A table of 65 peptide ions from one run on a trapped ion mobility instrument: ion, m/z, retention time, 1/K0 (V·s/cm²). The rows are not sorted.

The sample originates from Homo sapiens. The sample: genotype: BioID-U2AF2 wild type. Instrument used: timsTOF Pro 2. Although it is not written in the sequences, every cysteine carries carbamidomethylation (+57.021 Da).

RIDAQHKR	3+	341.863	55.8	0.705
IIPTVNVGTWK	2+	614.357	69.0	0.943
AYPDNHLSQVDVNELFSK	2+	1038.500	72.4	1.207
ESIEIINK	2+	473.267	46.5	0.843
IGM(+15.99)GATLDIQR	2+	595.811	48.2	0.943
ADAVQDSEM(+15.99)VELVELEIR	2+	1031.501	82.6	1.191
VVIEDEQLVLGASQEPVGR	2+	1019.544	74.8	1.190
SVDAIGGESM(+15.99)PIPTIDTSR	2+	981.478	65.5	1.159
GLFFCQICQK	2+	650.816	67.9	0.989
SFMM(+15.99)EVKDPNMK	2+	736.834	47.2	1.050
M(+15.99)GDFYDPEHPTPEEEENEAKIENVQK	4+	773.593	56.4	1.024
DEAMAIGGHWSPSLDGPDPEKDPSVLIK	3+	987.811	78.5	1.119
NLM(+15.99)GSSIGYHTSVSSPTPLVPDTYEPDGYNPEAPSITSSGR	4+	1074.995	77.8	0.997
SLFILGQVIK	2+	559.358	73.4	0.925
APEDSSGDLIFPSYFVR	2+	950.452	89.3	1.146
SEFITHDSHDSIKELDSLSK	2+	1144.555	56.1	1.297
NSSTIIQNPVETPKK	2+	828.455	43.1	1.124
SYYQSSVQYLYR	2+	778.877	60.8	1.088
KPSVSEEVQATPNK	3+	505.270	28.9	0.861
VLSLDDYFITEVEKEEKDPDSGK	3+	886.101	84.0	1.072
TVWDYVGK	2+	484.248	58.0	0.842
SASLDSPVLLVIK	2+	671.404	83.1	0.983
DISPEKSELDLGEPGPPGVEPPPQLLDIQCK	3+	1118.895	87.6	1.091
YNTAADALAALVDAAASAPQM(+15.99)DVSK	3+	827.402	100.8	0.965
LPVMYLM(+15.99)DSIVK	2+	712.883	78.4	1.032
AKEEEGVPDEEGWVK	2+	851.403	48.9	1.075
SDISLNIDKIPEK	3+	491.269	59.2	0.824
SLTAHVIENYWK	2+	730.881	61.7	1.064
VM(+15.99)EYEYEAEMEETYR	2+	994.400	61.3	1.162
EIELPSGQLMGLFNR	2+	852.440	94.1	1.092
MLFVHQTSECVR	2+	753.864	46.3	1.033
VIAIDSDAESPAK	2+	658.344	46.3	0.983
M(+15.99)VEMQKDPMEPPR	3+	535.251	40.7	0.879
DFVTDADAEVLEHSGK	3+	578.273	68.3	0.893
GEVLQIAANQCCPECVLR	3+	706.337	70.6	0.893
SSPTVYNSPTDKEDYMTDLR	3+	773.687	58.1	0.976
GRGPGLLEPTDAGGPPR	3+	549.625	46.8	0.866
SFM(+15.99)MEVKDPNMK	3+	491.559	47.1	0.849
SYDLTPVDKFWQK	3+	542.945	72.3	0.859
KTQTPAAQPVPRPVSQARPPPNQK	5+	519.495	30.7	0.898
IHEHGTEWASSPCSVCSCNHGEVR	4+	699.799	36.6	0.997
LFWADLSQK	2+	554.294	71.2	0.906
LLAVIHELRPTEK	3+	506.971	54.2	0.838
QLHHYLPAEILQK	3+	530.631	52.8	0.839
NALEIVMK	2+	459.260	58.6	0.807
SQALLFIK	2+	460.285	64.5	0.838
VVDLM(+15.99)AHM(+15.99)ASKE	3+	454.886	33.5	0.813
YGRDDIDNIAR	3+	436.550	40.8	0.770
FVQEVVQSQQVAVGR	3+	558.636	57.1	0.899
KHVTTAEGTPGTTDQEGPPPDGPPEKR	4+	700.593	28.6	0.926
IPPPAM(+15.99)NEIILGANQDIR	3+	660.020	69.1	0.974
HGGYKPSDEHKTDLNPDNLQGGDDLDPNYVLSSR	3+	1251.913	60.8	1.154
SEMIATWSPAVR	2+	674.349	64.9	0.985
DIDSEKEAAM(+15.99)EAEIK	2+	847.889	45.5	1.146
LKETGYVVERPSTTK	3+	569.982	32.3	0.895
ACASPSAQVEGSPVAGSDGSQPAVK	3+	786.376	47.9	1.073
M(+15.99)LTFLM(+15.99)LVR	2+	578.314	82.2	0.913
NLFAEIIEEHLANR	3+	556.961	86.4	0.856
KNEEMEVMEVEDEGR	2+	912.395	51.7	1.080
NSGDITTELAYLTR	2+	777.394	79.9	1.045
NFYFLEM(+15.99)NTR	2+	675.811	68.1	0.980
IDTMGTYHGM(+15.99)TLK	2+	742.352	40.7	1.095
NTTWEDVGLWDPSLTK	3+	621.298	86.4	0.886
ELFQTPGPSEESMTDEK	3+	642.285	61.3	0.862
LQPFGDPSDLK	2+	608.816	59.8	0.945